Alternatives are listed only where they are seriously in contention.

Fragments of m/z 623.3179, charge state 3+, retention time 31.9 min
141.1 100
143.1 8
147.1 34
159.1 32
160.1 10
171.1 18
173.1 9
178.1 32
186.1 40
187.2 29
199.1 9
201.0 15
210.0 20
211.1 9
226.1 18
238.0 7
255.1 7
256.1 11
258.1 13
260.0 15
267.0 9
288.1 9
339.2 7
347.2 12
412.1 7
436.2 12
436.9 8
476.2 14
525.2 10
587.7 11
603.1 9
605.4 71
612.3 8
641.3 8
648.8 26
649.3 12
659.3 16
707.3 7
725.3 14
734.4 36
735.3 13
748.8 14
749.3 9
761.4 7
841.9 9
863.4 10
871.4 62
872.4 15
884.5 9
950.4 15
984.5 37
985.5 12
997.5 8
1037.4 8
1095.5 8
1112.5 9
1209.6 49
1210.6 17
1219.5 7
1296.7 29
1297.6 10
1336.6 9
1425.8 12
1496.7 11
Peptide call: (+57.02)-KSVAESPQLHEEESLK
Reliability: likely, 65%
Other candidates: K(+57.02)SVAESPQLHEEESLK - long shot, 25%
Same sequence; the site is what is uncertain.
Assigned peaks (first sequence):
* 147.1 = y(1)
* 186.1 = b(1)
* 255.1 = b(2)-H2O
* 256.1 = b(2)-NH3
* 347.2 = y(3)
* 436.2 = y(7)++
* 476.2 = y(4)
* 605.4 = y(5)
* 641.3 = b(6)-H2O
* 648.8 = y(11)++
* 659.3 = b(6)
* 734.4 = y(6)
* 735.3 = y(6) isotope
* 748.8 = y(13)++
* 761.4 = b(13)++
* 841.9 = y(15)++
* 871.4 = y(7)
* 872.4 = y(7) isotope
* 884.5 = b(8)
* 984.5 = y(8)
* 985.5 = y(8) isotope
* 997.5 = b(9)
* 1095.5 = y(9)-NH3
* 1112.5 = y(9)
* 1209.6 = y(10)
* 1210.6 = y(10) isotope
* 1296.7 = y(11)
* 1297.6 = y(11) isotope
* 1425.8 = y(12)
* 1496.7 = y(13)

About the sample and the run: Proteolysis: trypsin. How were the ions fragmented? By HCD. Fragment m/z values are accurate only to about 0.5.